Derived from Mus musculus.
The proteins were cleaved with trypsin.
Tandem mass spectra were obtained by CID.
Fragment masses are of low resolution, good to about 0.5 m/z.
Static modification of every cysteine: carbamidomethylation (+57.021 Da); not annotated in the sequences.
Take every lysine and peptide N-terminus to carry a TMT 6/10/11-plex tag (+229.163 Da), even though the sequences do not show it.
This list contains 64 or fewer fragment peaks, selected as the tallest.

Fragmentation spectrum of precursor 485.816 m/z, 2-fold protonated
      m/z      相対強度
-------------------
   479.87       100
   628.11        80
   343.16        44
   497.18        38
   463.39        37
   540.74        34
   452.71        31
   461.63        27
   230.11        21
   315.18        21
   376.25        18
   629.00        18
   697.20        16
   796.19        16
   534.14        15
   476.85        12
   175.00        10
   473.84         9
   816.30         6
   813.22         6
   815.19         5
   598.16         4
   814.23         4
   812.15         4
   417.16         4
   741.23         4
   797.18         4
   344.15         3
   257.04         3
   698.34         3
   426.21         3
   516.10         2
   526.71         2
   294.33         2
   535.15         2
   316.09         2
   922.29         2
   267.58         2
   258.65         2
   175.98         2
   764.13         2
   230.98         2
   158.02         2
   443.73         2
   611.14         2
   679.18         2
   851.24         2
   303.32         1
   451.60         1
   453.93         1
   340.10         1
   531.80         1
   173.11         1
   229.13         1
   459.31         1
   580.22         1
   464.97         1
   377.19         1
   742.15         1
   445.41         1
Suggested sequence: IPGTVVR
ID confidence: 65%
Alternative assignments: LPGTVVR (30%)
The I/L forms fit the peaks equally well.
Observed mass: 969.617 Da
Fragment assignments for the leading candidate:
| m/z | ion |
|---|---|
| 175.00 | y1 |
| 473.84 | y4 |
| 628.11 | y6 |
| 343.16 | b1 |
| 497.18 | b3 |
| 598.16 | b4 |
| 697.20 | b5 |
| 796.19 | b6 |
| 315.18 | a1 |
| 476.85 | parent-H2O++ |
| 629.00 | y6 iso1 |
| 698.34 | b5 iso1 |
| 797.18 | b6 iso1 |